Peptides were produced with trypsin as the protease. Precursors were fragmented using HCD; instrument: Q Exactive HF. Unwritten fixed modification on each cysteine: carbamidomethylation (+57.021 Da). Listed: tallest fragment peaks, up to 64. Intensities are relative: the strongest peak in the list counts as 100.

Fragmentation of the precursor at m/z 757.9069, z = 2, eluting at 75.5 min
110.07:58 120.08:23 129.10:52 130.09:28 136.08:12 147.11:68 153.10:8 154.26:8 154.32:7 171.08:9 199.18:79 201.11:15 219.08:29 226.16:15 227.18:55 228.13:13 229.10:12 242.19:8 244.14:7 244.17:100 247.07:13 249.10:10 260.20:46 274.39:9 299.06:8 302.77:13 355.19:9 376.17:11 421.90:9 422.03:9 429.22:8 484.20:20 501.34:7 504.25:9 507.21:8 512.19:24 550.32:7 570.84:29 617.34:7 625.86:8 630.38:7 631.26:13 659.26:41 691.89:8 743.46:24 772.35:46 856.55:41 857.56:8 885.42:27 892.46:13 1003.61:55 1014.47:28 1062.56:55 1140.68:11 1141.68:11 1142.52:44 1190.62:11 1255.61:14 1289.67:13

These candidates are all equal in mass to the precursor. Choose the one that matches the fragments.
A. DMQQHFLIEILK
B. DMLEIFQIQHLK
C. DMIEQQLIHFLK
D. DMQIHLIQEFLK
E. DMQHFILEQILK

Option: E; peptide: DMQHFILEQILK. Matched b and y ions per candidate: 7 for A, 4 for B, 4 for C, 6 for D and 17 for E.

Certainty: 0.99
Identified fragments: 147.11 is y1; 110.07 is H immonium; 1003.61 is y8; 129.10 is y1-H2O; 772.35 is b6; 260.20 is y2; 1142.52 is b9; 659.26 is b5; 856.55 is y7; 570.84 is y9++; 219.08 is a2; 1014.47 is b8; 130.09 is y1-NH3; 885.42 is b7; 743.46 is y6; 512.19 is b4; 120.08 is F immonium; 1255.61 is b10; 247.07 is b2; 631.26 is a5; 1141.68 is y9 isotope; 1140.68 is y9; 242.19 is y2-H2O; 625.86 is y10-H2O++; 630.38 is y5; 501.34 is y4
Probably co-isolated: LIVQGLFQIMEPK, charge 2, m/z 758.44; its peaks: 227.18 is b2; 244.17 is y2; 504.25 is y4; 892.46 is y7; 1062.56 is y9; 1190.62 is y10